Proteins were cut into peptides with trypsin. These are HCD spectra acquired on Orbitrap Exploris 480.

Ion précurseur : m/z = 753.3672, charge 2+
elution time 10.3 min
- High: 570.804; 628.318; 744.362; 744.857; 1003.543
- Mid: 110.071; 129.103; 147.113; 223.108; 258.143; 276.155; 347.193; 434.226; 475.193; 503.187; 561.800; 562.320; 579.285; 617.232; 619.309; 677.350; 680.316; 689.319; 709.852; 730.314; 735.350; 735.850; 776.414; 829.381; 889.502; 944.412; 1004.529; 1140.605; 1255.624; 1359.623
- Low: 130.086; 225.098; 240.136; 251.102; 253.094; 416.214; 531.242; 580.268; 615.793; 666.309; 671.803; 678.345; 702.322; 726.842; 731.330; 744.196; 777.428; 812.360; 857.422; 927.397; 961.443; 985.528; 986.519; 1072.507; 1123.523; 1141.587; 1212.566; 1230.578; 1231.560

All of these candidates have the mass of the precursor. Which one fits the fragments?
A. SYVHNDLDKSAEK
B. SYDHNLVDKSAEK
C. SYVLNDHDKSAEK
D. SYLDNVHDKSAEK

Option B, SYDHNLVDKSAEK.

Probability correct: 99%
Explained peaks: 147.113 [y1] | 276.155 [y2] | 347.193 [y3] | 434.226 [y4] | 562.320 [y5] | 677.350 [y6] | 776.414 [y7] | 889.502 [y8] | 1003.543 [y9] | 1140.605 [y10] | 570.804 [y10(2+)] | 1255.624 [y11] | 628.318 [y11(2+)] | 709.852 [y12(2+)] | 251.102 [b2] | 503.187 [b4] | 617.232 [b5] | 730.314 [b6] | 829.381 [b7] | 944.412 [b8] | 1072.507 [b9] | 580.268 [b10(2+)] | 1230.578 [b11] | 615.793 [b11(2+)] | 1359.623 [b12] | 680.316 [b12(2+)] | 129.103 [y1-18] | 130.086 [y1-17] | 258.143 [y2-18] | 416.214 [y4-18] | 985.528 [y9-18] | 986.519 [y9-17] | 561.800 [y10-18(2+)] | 619.309 [y11-18(2+)] | 812.360 [b7-17] | 927.397 [b8-17] | 1212.566 [b11-18] | 671.803 [b12-17(2+)] | 223.108 [a2] | 475.193 [a4] | 702.322 [a6] | 744.362 [prec-18(2+)] | 744.857 [prec-17(2+)] | 225.098 [int. DH-28] | 253.094 [int. DH] | 110.071 [H immonium]